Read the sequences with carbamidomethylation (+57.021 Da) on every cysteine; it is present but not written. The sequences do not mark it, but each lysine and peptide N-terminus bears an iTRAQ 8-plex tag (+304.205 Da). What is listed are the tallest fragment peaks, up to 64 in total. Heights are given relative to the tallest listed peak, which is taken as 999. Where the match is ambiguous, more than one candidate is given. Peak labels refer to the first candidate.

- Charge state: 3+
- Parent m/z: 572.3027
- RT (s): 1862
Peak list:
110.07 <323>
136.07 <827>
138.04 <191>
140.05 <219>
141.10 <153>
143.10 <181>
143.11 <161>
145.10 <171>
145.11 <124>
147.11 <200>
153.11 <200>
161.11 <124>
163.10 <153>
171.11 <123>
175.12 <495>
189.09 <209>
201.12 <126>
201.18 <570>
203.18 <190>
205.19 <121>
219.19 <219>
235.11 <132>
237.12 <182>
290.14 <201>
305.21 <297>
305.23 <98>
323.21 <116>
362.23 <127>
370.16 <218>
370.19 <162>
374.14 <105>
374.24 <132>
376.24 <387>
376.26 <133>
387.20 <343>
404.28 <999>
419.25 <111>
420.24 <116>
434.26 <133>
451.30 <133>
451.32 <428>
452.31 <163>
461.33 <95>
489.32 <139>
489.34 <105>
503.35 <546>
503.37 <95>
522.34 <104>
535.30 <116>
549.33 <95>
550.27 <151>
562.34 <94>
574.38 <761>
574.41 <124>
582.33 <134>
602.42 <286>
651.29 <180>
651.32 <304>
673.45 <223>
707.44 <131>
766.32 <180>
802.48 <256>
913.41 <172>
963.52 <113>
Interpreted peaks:
- 175.12: y1
- 290.14: y2
- 387.20: y3
- 550.27: y4
- 651.32: y5
- 913.41: y7
- 404.28: b1
- 503.35: b2
- 574.38: b3
- 673.45: b4
- 370.16: y3-NH3
- 136.07: immonium Y
Best match: VVAVEFDTYPN[Deamidated]R - 98%
Mods: deamidation on N11
Formula: C71[13C]7H119N18[15N]O24
Precursor error: -1.0 ppm
Explained intensity: 37%
Measured neutral mass: 1713.886 Da

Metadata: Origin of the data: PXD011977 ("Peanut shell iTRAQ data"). The analysed material came from Arachis hypogaea. Conditions of this sample: run type: fraction series; material: shell; extract: high-pH reversed-phase peptide fraction; itraq channels: mixed treatment conditions. enzyme=trypsin. Spectra were acquired on TripleTOF 5600.